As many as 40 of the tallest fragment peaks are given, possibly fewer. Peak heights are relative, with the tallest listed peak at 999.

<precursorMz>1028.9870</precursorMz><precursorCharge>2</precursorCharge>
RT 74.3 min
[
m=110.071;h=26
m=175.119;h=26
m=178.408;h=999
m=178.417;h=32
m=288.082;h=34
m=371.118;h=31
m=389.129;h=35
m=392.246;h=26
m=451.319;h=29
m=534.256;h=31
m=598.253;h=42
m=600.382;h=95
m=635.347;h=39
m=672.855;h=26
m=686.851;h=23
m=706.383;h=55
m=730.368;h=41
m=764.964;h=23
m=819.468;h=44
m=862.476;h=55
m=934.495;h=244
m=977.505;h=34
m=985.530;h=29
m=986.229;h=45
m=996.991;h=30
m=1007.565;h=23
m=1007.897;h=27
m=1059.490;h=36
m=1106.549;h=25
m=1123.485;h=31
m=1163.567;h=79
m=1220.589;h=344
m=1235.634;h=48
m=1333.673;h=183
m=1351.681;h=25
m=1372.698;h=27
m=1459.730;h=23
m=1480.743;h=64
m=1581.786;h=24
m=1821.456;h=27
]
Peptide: (tmtpro)-SGWAIDPFGHSPTM(ox)AY [0.98]
Calculated mass: 2055.9685 Da | Cleavages seen: 8 of 15 | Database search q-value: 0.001 | Termini: one end was not made by the enzyme | Residues whose order the peaks leave open: G2-W3, P7-G9, P12-Y16
Annotated peaks:
b6 934.495
b4 706.383
b9 1235.634
b5 819.468
y5 598.253
b11^2+ 730.368
b3 635.347
y10-CH4SO 1059.490
y10 1123.485
y5-CH4SO 534.256
precursor-CH4SO^2+ 996.991
b10 1372.698
b1 392.246
imm(H) 110.071
b11 1459.730
b10^2+ 686.851

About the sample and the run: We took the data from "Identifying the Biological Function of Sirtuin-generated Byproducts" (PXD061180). Species sampled: Homo sapiens. Recorded for this sample: strain: HCT116; material: cell lysate; extract: soluble fraction after 48-58 °C heat gradient; multiplexed treatments: water control, O-acetyl-ADP-ribose, ADP-ribose, nicotinamide, NAD, AMP (1 mM each). Protein digestion was performed with trypsin. Instrument and fragmentation method: Orbitrap Fusion Lumos, HCD.